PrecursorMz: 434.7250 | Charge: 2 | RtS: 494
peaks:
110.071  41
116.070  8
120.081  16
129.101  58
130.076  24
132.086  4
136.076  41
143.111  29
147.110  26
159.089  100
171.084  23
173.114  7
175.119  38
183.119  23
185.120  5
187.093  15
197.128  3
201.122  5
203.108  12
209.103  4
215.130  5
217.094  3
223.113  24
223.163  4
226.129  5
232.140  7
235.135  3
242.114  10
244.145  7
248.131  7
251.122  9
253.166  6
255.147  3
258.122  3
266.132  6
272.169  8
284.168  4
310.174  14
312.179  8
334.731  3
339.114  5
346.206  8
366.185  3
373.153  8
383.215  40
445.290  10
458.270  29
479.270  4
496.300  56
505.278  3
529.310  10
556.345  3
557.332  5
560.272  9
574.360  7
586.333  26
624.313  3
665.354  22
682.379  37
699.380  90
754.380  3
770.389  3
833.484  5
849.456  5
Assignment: DAWLAHR (very high)
Molecular formula: C39H57N13O10
Theoretical neutral mass: 867.4351 Da
Matched intensity: 25%
Neutral mass: 867.435 Da
Stretches of unproven order: D1-A2
Annotation: H immonium = 110.071, y1 = 175.119, y2 = 312.179, y3-NH3 = 366.185, b3 = 373.153, y3 = 383.215, y4-NH3 = 479.270, y4 = 496.300, y5-NH3 = 665.354, y5 = 682.379

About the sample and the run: The peptides come from proteins digested with trypsin.